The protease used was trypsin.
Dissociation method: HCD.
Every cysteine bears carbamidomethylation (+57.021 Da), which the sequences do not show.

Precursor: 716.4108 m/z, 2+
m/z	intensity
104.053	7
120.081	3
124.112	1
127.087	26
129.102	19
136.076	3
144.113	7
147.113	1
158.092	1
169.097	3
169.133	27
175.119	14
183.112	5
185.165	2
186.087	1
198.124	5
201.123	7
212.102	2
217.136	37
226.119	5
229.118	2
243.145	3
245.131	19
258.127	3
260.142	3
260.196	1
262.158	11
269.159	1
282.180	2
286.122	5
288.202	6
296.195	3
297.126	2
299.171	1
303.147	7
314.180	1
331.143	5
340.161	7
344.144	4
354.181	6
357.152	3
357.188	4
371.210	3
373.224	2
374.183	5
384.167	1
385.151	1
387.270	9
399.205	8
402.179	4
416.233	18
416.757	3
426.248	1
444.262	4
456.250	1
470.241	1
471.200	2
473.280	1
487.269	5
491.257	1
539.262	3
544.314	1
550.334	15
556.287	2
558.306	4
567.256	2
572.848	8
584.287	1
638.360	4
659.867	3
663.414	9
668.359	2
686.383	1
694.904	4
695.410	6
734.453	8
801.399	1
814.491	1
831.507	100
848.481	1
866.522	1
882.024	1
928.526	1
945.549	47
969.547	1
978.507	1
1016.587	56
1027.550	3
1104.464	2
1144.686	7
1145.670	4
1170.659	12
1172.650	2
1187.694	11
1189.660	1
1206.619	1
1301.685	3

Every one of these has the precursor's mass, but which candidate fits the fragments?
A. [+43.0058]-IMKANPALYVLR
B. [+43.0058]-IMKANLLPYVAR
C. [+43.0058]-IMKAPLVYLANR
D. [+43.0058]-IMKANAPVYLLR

It's A: [+43.0058]-IMKANPALYVLR.

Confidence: very likely, 95%
Interpreted peaks: 831.507 y7; 1016.587 y9; 945.549 y8; 129.102 a1; 416.233 b3; 550.334 y4; 175.119 y1; 387.270 y3; 663.414 y5; 734.453 y6; 399.205 b3-NH3; 572.848 y10^2; 1144.686 y10; 104.053 immonium M; 288.202 y2; 487.269 b4; 638.360 y11^2; 169.097 internal-PA; 136.076 immonium Y; 260.142 a2; 212.102 internal-NP; 282.180 internal-PAL; 473.280 y8^2; 314.180 internal-KAN; 470.241 b4-NH3; 584.287 b5-NH3; 928.526 y8-NH3; 186.087 internal-AN; 544.314 internal-PALYV; 158.092 y1-NH3